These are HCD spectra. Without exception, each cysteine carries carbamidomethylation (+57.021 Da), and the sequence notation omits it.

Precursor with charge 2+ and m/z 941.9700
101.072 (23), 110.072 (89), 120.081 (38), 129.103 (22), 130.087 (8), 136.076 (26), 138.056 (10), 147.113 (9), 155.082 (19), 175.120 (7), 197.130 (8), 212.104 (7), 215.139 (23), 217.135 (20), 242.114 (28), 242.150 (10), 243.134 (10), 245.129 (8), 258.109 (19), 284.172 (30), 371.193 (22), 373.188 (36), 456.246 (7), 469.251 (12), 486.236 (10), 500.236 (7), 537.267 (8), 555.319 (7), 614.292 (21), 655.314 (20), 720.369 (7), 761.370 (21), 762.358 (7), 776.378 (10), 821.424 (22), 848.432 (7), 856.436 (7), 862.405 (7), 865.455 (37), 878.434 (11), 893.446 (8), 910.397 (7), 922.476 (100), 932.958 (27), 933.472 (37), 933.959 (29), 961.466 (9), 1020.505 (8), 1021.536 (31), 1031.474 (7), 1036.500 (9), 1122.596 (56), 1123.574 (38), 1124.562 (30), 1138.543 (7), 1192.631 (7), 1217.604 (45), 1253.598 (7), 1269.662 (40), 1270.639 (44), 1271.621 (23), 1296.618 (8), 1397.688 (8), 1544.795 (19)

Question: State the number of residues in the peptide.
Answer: Residues: 19.

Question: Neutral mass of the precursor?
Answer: It is 1881.925 Da, since (m/z − 1.00728) × 2 gives that value.

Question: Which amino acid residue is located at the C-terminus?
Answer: K, that is, lysine.

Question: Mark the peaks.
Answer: y10 (922.476), imm H (110.072), y12 (1122.596), y13 (1269.662), imm F (120.081), y9 (865.455), precursor-NH3²⁺ (933.472), internal-PFQ (373.188), y11 (1021.536), y2 (284.172), b3 (242.114), precursor-H2O²⁺ (932.958), imm Q (101.072), y1-H2O (129.103), y16²⁺ (821.424), b7 (761.370), b6 (614.292), internal-PF-CO (217.135), y7 (655.314), b2 (155.082), y15 (1544.795), y5 (469.251), b5 (486.236), y1 (147.113), b9 (961.466), b14-NH3 (1397.688), y18²⁺ (893.446), internal-PF (245.129), y1-NH3 (130.087), y17-NH3²⁺ (856.436), y9-NH3 (848.432), internal-PFQFTV (720.369), b8 (862.405)

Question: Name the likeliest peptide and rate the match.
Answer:
* PGSPFQFTVGPLGEGGAHK (90%)